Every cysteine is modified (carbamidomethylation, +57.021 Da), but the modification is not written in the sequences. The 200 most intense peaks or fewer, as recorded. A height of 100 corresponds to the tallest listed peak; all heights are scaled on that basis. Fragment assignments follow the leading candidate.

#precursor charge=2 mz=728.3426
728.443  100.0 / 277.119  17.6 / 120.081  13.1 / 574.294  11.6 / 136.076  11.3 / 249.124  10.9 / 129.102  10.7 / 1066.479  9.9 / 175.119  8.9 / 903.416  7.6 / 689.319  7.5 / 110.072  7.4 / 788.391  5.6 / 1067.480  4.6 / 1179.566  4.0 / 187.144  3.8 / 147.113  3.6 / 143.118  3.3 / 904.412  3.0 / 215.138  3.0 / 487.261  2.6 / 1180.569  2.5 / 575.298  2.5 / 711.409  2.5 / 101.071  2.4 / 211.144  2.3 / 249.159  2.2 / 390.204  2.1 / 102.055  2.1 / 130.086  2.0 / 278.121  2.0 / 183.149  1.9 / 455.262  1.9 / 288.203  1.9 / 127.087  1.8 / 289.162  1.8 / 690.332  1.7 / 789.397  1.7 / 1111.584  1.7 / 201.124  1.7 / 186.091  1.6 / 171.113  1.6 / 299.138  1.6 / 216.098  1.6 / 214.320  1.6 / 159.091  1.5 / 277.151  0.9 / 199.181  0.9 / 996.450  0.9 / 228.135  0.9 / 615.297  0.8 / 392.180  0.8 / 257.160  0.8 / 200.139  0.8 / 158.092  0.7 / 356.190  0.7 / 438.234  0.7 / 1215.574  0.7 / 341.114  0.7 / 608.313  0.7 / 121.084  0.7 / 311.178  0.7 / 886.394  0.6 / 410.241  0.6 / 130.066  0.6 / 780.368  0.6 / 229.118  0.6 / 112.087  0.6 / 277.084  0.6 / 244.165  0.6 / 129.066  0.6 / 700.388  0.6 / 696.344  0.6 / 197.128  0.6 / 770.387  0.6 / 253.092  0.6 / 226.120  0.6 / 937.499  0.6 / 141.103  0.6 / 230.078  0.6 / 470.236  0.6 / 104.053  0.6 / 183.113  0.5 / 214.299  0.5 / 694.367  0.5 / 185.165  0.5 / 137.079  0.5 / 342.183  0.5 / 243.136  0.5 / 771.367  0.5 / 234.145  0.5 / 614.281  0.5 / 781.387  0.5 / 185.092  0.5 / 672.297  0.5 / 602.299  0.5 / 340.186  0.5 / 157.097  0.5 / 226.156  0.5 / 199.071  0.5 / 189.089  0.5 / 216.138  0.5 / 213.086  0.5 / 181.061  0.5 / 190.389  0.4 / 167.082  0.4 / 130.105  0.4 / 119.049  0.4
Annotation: 175.119 is y1 +R, 487.261 is y4 +PSQ, 574.294 is y5 +S, 689.319 is y6 +D, 788.391 is y7 +V, 903.416 is y8 +D, 1179.566 is y10 +IY, 277.119 is b2 +FE, 390.204 is b3 +I, 1066.479 is b9, 158.092 is y1-NH3, 470.236 is y4-NH3, 672.297 is y6-NH3, 770.387 is y7-H2O, 771.367 is y7-NH3, 886.394 is y8-NH3, 249.124 is a2, 157.097 is internal SP-CO, 167.082 is internal SP-H2O, 185.092 is internal SP, 215.138 is internal EI-CO, 216.098 is internal SQ, 243.136 is internal EI, 392.180 is internal IYD, 101.071 is immonium Q, 102.055 is immonium E, 112.087 is immonium R-NH3, 120.081 is immonium F, 136.076 is immonium Y, 121.084 is immonium F M+1, 137.079 is immonium Y M+1, 278.121 is b2 M+1, 575.298 is y5 M+1, 789.397 is y7 M+1, 904.412 is y8 M+1, 1067.480 is b9 M+1, 1180.569 is y10 M+1
Match: FEIYDVDSPSQR
Match confidence: 0.99
Other possibilities: -
Elemental formula: C64H94N16O23; Calculated monoisotopic mass: 1454.6678 Da; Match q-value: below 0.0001; Source protein: C2 domain-containing protein (DPMN_004836, A0A9D4MSB7); Residues: 62-73; Organism: Dreissena polymorpha; Measured neutral mass: 1454.671 Da

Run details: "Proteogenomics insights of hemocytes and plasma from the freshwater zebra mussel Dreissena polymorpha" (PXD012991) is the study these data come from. This one is from Dreissena polymorpha. Digestion enzyme: trypsin. The instrument was Q Exactive.